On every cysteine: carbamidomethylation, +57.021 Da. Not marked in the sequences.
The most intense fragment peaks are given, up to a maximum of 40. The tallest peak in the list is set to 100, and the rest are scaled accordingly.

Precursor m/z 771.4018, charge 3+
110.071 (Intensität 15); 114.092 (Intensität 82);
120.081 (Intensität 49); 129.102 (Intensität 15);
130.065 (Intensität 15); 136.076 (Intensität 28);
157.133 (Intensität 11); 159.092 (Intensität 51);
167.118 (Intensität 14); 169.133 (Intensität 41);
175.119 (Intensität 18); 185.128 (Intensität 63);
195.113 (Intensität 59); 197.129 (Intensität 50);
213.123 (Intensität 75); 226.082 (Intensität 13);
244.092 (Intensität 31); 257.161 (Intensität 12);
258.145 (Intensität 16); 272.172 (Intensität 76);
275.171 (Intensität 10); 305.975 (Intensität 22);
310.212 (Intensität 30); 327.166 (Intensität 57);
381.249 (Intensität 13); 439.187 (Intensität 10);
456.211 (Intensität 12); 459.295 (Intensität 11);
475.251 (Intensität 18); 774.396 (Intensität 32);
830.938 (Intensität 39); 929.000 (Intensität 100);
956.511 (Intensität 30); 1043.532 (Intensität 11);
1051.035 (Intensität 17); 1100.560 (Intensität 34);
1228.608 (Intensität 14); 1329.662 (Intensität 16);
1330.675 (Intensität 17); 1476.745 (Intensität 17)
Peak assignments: 275.17 -> y2; 459.30 -> y4; 956.51 -> y8; 1043.53 -> y9; 1100.56 -> y10; 1228.61 -> y11; 1329.66 -> y12; 1476.75 -> y13; 774.40 -> y14++; 830.94 -> y15++; 929.00 -> y17++; 213.12 -> b2; 327.17 -> b3; 456.21 -> b4; 129.10 -> y1-H2O; 257.16 -> y2-H2O; 258.15 -> y2-NH3; 195.11 -> b2-H2O; 439.19 -> b4-NH3; 114.09 -> a1; 185.13 -> a2; 169.13 -> int. PV-CO; 197.13 -> int. PV; 226.08 -> int. NE-H2O; 244.09 -> int. NE; 310.21 -> int. PVL; 381.25 -> int. PVLA; 120.08 -> imm F; 1330.68 -> y12 isotope
Best hit: [Acetyl]-VANEPVLAFTQGSPERDALQK
Est. probability: 75%
Could also be: none close
Precursor neutral mass: 2311.184 Da

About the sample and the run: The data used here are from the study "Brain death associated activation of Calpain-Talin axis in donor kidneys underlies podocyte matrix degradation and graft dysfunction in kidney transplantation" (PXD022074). Sample origin: Homo sapiens. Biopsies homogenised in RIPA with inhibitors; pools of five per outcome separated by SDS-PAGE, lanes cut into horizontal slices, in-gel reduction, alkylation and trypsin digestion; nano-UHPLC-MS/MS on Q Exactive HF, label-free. Sample conditions: run type: fraction series; material: kidney cortex biopsy, pooled; fraction: gel slice 12. Cleaved with trypsin. Which instrument? Q Exactive HF.